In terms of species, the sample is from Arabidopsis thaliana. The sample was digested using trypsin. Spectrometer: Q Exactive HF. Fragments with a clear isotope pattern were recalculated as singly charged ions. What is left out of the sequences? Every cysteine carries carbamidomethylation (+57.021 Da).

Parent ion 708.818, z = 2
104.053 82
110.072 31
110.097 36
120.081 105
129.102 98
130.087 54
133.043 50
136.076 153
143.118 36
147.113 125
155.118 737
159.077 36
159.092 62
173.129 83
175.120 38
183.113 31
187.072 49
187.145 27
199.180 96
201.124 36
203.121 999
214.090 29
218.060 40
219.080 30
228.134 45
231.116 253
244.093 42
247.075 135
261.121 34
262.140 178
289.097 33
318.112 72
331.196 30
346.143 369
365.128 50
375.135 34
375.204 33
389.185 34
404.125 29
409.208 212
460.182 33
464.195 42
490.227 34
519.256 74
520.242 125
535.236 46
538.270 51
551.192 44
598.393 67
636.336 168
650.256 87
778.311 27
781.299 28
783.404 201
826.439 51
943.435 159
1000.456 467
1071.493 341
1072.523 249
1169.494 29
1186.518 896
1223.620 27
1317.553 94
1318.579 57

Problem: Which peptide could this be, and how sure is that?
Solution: VMDAGCFVQFDK, 99%

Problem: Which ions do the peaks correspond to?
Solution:
m/z 104.053: imm. M
m/z 120.081: imm. F
m/z 129.102: y_1-H2O
m/z 130.087: y_1-NH3
m/z 133.043: imm. C(cam)
m/z 147.113: y_1
m/z 159.077: int DA-CO
m/z 187.072: int DA
m/z 203.121: a_2
m/z 218.060: int GC
m/z 219.080: int MD-CO
m/z 228.134: int VQ
m/z 231.116: b_2
m/z 244.093: int DAG
m/z 247.075: int MD
m/z 262.140: y_2
m/z 289.097: int AGC
m/z 318.112: int MDA
m/z 346.143: b_3
m/z 365.128: int GCF
m/z 375.135: int MDAG
m/z 375.204: int FVQ
m/z 404.125: int DAGC
m/z 409.208: y_3
m/z 464.195: int GCFV
m/z 490.227: int VQFD
m/z 519.256: y_4-H2O
m/z 520.242: y_4-NH3
m/z 535.236: int CFVQ
m/z 636.336: y_5
m/z 781.299: b_7
m/z 783.404: y_6
m/z 943.435: y_7
m/z 1000.456: y_8
m/z 1071.493: y_9
m/z 1169.494: y_10-NH3
m/z 1186.518: y_10
m/z 1317.553: y_11

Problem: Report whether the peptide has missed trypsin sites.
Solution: None were missed.

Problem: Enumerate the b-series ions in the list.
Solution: b2, b3 and b7.

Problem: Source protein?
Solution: Probable pre-mRNA-splicing factor ATP-dependent RNA helicase DEAH5 (At3g26560, Q38953), residues 224 to 235; number of other genes with the same peptide: 2.

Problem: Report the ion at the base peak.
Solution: The identity of the m/z 203.121 peak is a_2: the first 2 residues (VM), charge 1+, minus CO.